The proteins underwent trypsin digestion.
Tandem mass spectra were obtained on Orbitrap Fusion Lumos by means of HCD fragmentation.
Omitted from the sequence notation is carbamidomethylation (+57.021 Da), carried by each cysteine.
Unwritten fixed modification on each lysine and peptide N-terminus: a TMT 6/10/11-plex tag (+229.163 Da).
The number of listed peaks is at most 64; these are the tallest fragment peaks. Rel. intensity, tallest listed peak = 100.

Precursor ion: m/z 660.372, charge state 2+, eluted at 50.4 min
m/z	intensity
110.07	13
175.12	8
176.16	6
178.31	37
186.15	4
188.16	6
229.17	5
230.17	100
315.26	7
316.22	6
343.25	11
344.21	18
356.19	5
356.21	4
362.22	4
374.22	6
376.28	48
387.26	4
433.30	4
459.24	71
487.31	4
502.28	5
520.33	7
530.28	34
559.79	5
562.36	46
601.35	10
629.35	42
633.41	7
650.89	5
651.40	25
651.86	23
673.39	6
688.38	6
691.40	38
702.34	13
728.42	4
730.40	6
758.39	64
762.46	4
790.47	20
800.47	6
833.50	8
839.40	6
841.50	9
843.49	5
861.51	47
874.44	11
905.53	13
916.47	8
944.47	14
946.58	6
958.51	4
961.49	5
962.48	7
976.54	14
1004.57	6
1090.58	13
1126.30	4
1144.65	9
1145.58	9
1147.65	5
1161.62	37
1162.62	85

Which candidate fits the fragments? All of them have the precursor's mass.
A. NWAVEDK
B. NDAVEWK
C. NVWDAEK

NDAVEWK, choice B.

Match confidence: 0.99
Fragment assignments:
* 376.28 = y1
* 562.36 = y2
* 691.40 = y3
* 790.47 = y4
* 861.51 = y5
* 976.54 = y6
* 344.21 = b1
* 459.24 = b2
* 530.28 = b3
* 629.35 = b4
* 758.39 = b5
* 944.47 = b6
* 673.39 = y3-H2O
* 843.49 = y5-H2O
* 316.22 = a1
* 502.28 = a3
* 601.35 = a4
* 730.40 = a5
* 916.47 = a6
* 651.86 = parent-NH3++
* 230.17 = intact tag